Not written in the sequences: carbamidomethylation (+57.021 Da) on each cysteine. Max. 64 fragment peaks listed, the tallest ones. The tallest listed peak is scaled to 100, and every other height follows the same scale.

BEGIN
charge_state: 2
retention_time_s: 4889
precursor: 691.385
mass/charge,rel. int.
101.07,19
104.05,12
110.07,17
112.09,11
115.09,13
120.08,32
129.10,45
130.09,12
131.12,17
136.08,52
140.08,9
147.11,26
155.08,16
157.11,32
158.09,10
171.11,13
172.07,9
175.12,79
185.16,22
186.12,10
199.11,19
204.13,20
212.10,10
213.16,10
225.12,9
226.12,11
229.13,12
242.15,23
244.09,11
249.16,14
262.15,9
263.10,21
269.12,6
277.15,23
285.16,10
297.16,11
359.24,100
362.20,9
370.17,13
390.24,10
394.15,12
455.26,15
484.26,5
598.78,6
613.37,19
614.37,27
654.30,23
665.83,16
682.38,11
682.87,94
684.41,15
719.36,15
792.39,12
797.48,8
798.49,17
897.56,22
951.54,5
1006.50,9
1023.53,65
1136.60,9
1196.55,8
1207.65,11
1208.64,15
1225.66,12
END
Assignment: RQFIYSLDLAR (strong, 90%)
Mods: none | Chemical formula: C63H100N18O17 | Intensity explained: 47% | Bond coverage: 4 of 10 | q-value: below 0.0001 | Measured neutral mass: 1380.755 Da | Order not fixed by the main ion series: Q2-D8
Fragment matches: immonium Q at 101.07, immonium R-NH3 at 112.09, immonium F at 120.08, immonium Y at 136.08, y1-H2O at 157.11, y1-NH3 at 158.09, y1 at 175.12, y2-NH3 at 229.13, IY-CO internal at 249.16, IY internal at 277.15, y3 at 359.24, precursor-H2O^2 at 682.38, precursor-NH3^2 at 682.87, b8-NH3 at 1006.50, b8 at 1023.53, b9 at 1136.60, b10 at 1207.65, y10 at 1225.66

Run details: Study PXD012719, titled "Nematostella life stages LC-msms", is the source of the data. Origin (species): Nematostella vectensis. Digestion was done with trypsin. Instrument and fragmentation method: Q Exactive, HCD.